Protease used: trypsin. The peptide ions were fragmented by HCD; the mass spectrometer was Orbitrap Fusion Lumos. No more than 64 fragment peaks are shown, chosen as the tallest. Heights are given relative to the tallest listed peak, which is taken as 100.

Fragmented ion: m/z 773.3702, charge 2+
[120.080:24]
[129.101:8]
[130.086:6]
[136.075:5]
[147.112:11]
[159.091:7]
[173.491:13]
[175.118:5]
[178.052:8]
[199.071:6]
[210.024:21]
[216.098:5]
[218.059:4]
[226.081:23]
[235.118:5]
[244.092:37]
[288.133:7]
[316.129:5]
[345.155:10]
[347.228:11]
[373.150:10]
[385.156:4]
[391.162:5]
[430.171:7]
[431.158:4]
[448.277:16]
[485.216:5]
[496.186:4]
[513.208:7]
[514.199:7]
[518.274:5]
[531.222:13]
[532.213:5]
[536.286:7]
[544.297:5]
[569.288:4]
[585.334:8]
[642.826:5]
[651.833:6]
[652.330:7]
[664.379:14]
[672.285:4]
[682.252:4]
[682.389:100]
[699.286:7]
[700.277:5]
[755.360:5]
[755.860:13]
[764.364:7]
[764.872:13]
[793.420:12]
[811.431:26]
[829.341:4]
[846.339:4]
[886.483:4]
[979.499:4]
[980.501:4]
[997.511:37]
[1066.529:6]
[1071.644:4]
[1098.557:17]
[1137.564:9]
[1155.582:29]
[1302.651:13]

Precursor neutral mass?
Neutral mass: 1544.726 Da; formula: (m/z − 1.00728) × 2.

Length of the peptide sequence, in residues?
Residues: 13.

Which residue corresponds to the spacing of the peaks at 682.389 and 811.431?
For a gap of 129.042, the match is glutamate (E), with residue mass 129.043.

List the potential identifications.
1. ENFGTWEPHTSIK (prob. 99%)

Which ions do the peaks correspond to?
682.389 [y6]; 244.092 [b2]; 997.511 [y8]; 1155.582 [y10]; 811.431 [y7]; 120.080 [imm F]; 226.081 [b2-H2O]; 1098.557 [y9]; 448.277 [y4]; 664.379 [y6-H2O]; 531.222 [b5-H2O]; 764.872 [precursor-H2O(2+)+i]; 1302.651 [y11]; 793.420 [y7-H2O]; 347.228 [y3]; 147.112 [y1]; 373.150 [b3-H2O]; 345.155 [int(GTW)]; 1137.564 [y10-H2O]; 585.334 [y5]; 129.101 [y1-H2O]; 536.286 [int(PHTSI)]; 764.364 [precursor-H2O(2+)]; 430.171 [b4-H2O]; 288.133 [int(TW)]; 159.091 [imm W]; 652.330 [y11(2+)+i]; 130.086 [y1-NH3]; 651.833 [y11(2+)]; 316.129 [int(WE)]; 642.826 [y11-H2O(2+)]; 235.118 [int(PH)]; 391.162 [b3]; 216.098 [a2]; 980.501 [y8-H2O+i]; 431.158 [b4-NH3]; 979.499 [y8-H2O]; 569.288 [y10-H2O(2+)]; 846.339 [b7-H2O]

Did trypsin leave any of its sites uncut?
No site was missed.